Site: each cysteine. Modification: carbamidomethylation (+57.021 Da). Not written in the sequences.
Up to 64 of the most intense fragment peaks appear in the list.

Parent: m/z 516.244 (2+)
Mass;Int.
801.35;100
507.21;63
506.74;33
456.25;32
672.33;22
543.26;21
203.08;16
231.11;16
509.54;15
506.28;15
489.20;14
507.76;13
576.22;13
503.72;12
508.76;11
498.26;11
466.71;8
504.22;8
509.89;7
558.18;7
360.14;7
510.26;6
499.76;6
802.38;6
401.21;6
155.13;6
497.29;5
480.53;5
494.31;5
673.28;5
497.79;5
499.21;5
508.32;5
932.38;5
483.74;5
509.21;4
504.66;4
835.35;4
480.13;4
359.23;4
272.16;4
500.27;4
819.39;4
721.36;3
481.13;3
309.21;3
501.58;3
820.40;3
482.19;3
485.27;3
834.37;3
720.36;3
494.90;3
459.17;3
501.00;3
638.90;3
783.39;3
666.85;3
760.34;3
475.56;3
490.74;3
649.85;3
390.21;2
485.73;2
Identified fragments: y2 +PR 272.16; y3 +S 359.23; y4 +P 456.25; y5 +S 543.26; y6 +E 672.33; y7 +E 801.35; y7++ 401.21; y8 +M 932.38; y8++ 466.71; b2 +VM 231.11; b3 +E 360.14; b4 +E 489.20; b5 +S 576.22; b6 +P 673.28; b7 +S 760.34; y7-H2O 783.39; b5-H2O 558.18; a2 203.08; p-H2O++ 507.21; y7 isotope 802.38
Possible sequences: {"VMEESPSPR": "99%"}
Monoisotopic mass: 1030.4753 Da | Share of listed intensity explained: 58% | Bond coverage: 7 of 8 | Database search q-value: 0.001 | Stretches of unproven order: P8-R9

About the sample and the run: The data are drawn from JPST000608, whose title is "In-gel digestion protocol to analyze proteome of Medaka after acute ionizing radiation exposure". Peptides were produced with trypsin as the protease. MS2 resolution: low (0.5 m/z tolerance).